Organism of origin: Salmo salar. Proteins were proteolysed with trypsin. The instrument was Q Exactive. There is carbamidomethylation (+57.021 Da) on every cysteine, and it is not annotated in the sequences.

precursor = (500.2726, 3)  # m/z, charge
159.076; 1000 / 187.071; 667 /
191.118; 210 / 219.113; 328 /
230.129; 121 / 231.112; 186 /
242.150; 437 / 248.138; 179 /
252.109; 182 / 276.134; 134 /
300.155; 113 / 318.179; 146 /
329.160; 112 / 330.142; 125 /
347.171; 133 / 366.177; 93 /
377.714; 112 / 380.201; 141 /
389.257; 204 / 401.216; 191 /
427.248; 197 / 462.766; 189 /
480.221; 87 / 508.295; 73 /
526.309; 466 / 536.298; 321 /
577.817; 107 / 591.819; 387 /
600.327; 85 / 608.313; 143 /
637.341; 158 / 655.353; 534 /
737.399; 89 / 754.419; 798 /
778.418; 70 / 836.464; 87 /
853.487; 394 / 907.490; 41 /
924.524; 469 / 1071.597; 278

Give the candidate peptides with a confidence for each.
- DALQFAVVEHNKK (prob. 0.99)

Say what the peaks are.
526.31  y4
655.35  y5
754.42  y6
377.71  y6++
853.49  y7
427.25  y7++
924.52  y8
462.77  y8++
1071.60  y9
536.30  y9++
600.33  y10++
187.07  b2
300.16  b3
508.30  y4-H2O
637.34  y5-H2O
737.40  y6-NH3
836.46  y7-NH3
907.49  y8-NH3
591.82  y10-NH3++
159.08  a2
191.12  internal FA-CO
219.11  internal FA
242.15  internal LQ
248.14  internal QF-CO
252.11  internal HN
276.13  internal QF
318.18  internal FAV
347.17  internal QFA
366.18  internal VEH
380.20  internal HNK
480.22  internal VEHN

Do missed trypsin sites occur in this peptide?
1 missed: after K12.

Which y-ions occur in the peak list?
y4, y5, y6, y7, y8, y9 and y10.